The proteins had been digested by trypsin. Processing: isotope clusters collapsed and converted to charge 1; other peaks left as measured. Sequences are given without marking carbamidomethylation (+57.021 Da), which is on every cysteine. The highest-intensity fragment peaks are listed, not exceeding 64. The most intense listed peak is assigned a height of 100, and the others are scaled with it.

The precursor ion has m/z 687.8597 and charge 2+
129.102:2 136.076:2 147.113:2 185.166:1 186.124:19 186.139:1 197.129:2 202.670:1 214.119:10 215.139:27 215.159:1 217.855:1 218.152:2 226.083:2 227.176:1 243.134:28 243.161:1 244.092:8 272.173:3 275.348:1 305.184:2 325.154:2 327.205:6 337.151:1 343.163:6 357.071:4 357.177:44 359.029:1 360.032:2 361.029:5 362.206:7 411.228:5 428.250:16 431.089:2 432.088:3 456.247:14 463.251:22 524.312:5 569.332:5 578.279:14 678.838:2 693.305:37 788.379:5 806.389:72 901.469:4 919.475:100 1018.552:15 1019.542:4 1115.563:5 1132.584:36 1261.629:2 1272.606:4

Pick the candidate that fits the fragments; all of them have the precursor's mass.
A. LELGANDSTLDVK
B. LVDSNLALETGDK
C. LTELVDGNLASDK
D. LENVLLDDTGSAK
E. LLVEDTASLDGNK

The answer is D. Matches among the b and y ions: 4 for A, 2 for B, 3 for C, 16 for D and 3 for E.

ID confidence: firm
Matched peaks: y1 at 147.113, y2 at 218.152, y3 at 305.184, y4 at 362.206, y5 at 463.251, y6 at 578.279, y7 at 693.305, y8 at 806.389, y9 at 919.475, y10 at 1018.552, y11 at 1132.584, y12 at 1261.629, b2 at 243.134, b3 at 357.177, b4 at 456.247, b5 at 569.332, y1-H2O at 129.102, y8-H2O at 788.379, y9-H2O at 901.469, y11-NH3 at 1115.563, a2 at 215.139, a4 at 428.250, internal-NV-CO at 186.124, internal-NV at 214.119, internal-EN-H2O at 226.083, internal-LL at 227.176, internal-EN at 244.092, internal-ENV-H2O at 325.154, internal-NVL at 327.205, internal-ENV at 343.163